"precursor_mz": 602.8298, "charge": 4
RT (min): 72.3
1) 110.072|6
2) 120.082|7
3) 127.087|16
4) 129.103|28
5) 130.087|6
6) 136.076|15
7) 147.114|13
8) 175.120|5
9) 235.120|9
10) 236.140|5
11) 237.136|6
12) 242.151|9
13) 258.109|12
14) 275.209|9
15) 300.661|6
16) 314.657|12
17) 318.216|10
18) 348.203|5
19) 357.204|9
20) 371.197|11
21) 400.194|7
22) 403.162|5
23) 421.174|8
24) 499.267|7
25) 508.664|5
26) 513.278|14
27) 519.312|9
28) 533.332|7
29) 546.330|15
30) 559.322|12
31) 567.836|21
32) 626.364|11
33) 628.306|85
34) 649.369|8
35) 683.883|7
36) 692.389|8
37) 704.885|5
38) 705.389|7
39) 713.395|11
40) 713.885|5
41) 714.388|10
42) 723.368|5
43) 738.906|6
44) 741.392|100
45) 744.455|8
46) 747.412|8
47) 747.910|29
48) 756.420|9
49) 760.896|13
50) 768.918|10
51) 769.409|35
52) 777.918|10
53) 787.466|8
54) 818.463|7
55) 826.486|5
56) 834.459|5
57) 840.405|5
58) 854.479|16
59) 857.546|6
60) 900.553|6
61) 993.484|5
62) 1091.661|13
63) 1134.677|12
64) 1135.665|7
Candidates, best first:
1) DQRVEIIQEYPHIELQVK[Carbamyl]K - 75%
Measured neutral mass: 2407.290 Da
Peaks accounted for:
1) 110.072|6 (immonium H)
2) 120.082|7 (none)
3) 127.087|16 (none)
4) 129.103|28 (y1-18)
5) 130.087|6 (y1-17)
6) 136.076|15 (immonium Y)
7) 147.114|13 (y1)
8) 175.120|5 (none)
9) 235.120|9 (internal-PH)
10) 236.140|5 (none)
11) 237.136|6 (none)
12) 242.151|9 (internal-IQ)
13) 258.109|12 (internal-QE)
14) 275.209|9 (none)
15) 300.661|6 (none)
16) 314.657|12 (b5^2)
17) 318.216|10 (y2)
18) 348.203|5 (internal-PHI)
19) 357.204|9 (none)
20) 371.197|11 (b6^2)
21) 400.194|7 (b3)
22) 403.162|5 (internal-QEY-18)
23) 421.174|8 (internal-QEY)
24) 499.267|7 (b4)
25) 508.664|5 (none)
26) 513.278|14 (internal-QRVE)
27) 519.312|9 (y8^2)
28) 533.332|7 (none)
29) 546.330|15 (none)
30) 559.322|12 (y9-17^2)
31) 567.836|21 (y9^2)
32) 626.364|11 (none)
33) 628.306|85 (b5)
34) 649.369|8 (y10^2)
35) 683.883|7 (none)
36) 692.389|8 (none)
37) 704.885|5 (y11-18^2)
38) 705.389|7 (y11-18^2 M+1)
39) 713.395|11 (a6)
40) 713.885|5 (y11^2)
41) 714.388|10 (none)
42) 723.368|5 (b6-18)
43) 738.906|6 (none)
44) 741.392|100 (b6)
45) 744.455|8 (none)
46) 747.412|8 (none)
47) 747.910|29 (none)
48) 756.420|9 (none)
49) 760.896|13 (none)
50) 768.918|10 (y12-18^2)
51) 769.409|35 (y12-17^2)
52) 777.918|10 (y12^2)
53) 787.466|8 (y6)
54) 818.463|7 (none)
55) 826.486|5 (a7)
56) 834.459|5 (y13^2)
57) 840.405|5 (none)
58) 854.479|16 (b7)
59) 857.546|6 (none)
60) 900.553|6 (y7)
61) 993.484|5 (none)
62) 1091.661|13 (none)
63) 1134.677|12 (y9)
64) 1135.665|7 (none)

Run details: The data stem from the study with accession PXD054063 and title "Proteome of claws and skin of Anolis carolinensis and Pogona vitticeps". The study's record names Anolis carolinensis and Pogona vitticeps. Sample conditions: material: back skin. Digested with trypsin. The mass spectrometer used was Orbitrap Exploris 480, with HCD as the fragmentation method.